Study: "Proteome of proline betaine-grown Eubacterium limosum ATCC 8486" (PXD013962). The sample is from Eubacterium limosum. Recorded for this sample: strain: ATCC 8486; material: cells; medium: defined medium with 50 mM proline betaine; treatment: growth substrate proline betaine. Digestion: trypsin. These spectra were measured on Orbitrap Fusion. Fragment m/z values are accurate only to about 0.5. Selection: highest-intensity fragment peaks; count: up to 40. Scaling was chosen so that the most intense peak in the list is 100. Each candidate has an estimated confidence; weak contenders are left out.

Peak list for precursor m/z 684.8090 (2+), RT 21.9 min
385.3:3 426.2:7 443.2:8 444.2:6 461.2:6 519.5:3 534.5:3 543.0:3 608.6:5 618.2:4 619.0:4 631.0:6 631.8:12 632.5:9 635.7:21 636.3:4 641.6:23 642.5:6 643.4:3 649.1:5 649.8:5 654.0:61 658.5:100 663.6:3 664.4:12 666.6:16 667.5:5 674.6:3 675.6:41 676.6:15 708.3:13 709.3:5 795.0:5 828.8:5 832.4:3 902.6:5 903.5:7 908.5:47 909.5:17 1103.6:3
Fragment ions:
mz,ion
908.5,y8+
461.2,b5+
443.2,b5-H2O+
675.6,parent-H2O++
909.5,y8+ M+1
Rank 1: GTNGMPDSAYVEK - 60%